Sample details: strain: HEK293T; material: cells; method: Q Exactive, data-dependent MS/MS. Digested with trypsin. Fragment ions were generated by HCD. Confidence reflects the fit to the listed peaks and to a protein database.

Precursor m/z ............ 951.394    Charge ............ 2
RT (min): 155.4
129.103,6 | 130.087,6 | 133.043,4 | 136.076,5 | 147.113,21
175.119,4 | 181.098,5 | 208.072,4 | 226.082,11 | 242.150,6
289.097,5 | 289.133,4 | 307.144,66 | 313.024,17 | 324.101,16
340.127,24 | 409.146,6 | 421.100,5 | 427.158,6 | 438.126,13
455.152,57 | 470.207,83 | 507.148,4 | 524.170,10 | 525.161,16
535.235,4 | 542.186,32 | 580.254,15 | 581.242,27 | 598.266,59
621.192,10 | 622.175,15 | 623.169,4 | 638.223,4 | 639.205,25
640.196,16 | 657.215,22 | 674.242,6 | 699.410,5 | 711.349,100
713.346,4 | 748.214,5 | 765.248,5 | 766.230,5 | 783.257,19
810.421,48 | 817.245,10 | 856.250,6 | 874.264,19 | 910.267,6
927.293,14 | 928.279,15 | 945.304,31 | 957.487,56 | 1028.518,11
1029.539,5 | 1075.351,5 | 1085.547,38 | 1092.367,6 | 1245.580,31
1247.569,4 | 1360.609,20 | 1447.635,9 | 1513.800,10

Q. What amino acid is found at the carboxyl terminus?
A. K (lysine).

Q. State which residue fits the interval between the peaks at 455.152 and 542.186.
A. Peak-to-peak difference 87.034; matches serine (S), residue mass 87.032.

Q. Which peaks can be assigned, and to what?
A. 147.11 (y1+); 307.14 (y2+); 470.21 (y3+); 598.27 (y4+); 711.35 (y5+); 810.42 (y6+); 957.49 (y7+); 1028.52 (y8+); 1085.55 (y9+); 1245.58 (y10+); 1360.61 (y11+); 1447.64 (y12+); 226.08 (b2+); 340.13 (b3+); 455.15 (b4+); 542.19 (b5+); 657.22 (b6+); 817.25 (b7+); 874.26 (b8+); 945.30 (b9+); 1092.37 (b10+); 129.10 (y1-H2O+); 130.09 (y1-NH3+); 289.13 (y2-H2O+); 580.25 (y4-H2O+); 581.24 (y4-NH3+); 208.07 (b2-H2O+); 438.13 (b4-NH3+); 524.17 (b5-H2O+); 525.16 (b5-NH3+); 639.21 (b6-H2O+); 856.25 (b8-H2O+); 927.29 (b9-H2O+); 928.28 (b9-NH3+); 1075.35 (b10-NH3+); 427.16 (a4+); 242.15 (LQ internal); 289.10 (C(cam)GA internal); 324.10 (YC(cam) internal); 133.04 (C(cam) immonium); 136.08 (Y immonium)

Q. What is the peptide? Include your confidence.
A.
1. (pyro)-QNNDSDC(cam)GAFVLQYC(cam)K | 99%

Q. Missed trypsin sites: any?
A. No missed cleavages.

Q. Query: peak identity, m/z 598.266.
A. The peak at m/z 598.266 is y4+: the last 4 residues (QYCK), charge 1+.